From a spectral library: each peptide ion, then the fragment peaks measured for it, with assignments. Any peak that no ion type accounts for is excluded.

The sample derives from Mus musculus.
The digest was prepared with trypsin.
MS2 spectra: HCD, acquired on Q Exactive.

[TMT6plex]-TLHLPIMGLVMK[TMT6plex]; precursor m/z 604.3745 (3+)
pk 110.071 208 <imm H>
pk 183.149 173 <int. LP-CO>
pk 211.144 71 <int. LP>
pk 230.170 453 <cleaved tag>
pk 291.183 134 <b3++>
pk 331.217 38 <b1+>
pk 347.725 108 <b4++>
pk 376.275 1000 <y1+>
pk 396.251 60 <b5++>
pk 444.301 123 <b2+>
pk 452.793 30 <b6++>
pk 507.315 133 <y2+>
pk 553.365 43 <a3+>
pk 581.359 181 <b3+>
pk 606.383 78 <y3+>
pk 694.443 105 <b4+>
pk 776.488 61 <y5+>
pk 907.528 47 <y6+>
Est. probability: 0.99

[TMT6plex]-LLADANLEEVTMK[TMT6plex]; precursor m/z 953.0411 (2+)
pk 230.170 1000 <cleaved tag>
pk 315.258 271 <a1+>
pk 343.253 592 <b1+>
pk 376.275 357 <y1+>
pk 428.342 64 <a2+>
pk 456.337 348 <b2+>
pk 507.315 210 <y2+>
pk 527.374 169 <b3+>
pk 608.362 293 <y3+>
pk 642.400 551 <b4+>
pk 707.430 136 <y4+>
pk 713.437 133 <b5+>
pk 799.485 34 <a6+>
pk 827.480 241 <b6+>
pk 836.472 117 <y5+>
pk 912.569 31 <a7+>
pk 940.563 114 <b7+>
pk 944.033 44 <prec-H2O++>
pk 965.514 106 <y6+>
pk 1069.606 132 <b8+>
pk 1078.598 62 <y7+>
pk 1192.641 56 <y8+>
pk 1198.648 180 <b9+>
pk 1263.678 133 <y9+>
pk 1297.717 83 <b10+>
pk 1378.705 57 <y10+>
pk 1380.754 29 <b11-H2O+>
pk 1398.765 35 <b11+>
pk 1449.741 79 <y11+>
pk 1562.826 73 <y12+>
Est. probability: 0.99

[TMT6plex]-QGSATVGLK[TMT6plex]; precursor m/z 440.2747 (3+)
pk 173.128 106 <int. TV-CO>
pk 201.123 43 <int. TV>
pk 230.170 606 <cleaved tag>
pk 330.233 49 <a1+>
pk 358.228 157 <b1+>
pk 376.275 1000 <y1+>
pk 415.249 143 <b2+>
pk 474.287 83 <a3+>
pk 484.271 100 <b3-H2O+>
pk 489.359 219 <y2+>
pk 502.281 392 <b3+>
pk 545.324 160 <a4+>
pk 546.380 774 <y3+>
pk 573.318 473 <b4+>
pk 645.450 66 <y4+>
pk 646.372 127 <a5+>
pk 656.355 402 <b5-H2O+>
pk 674.366 367 <b5+>
pk 830.456 73 <b7+>
Est. probability: 0.99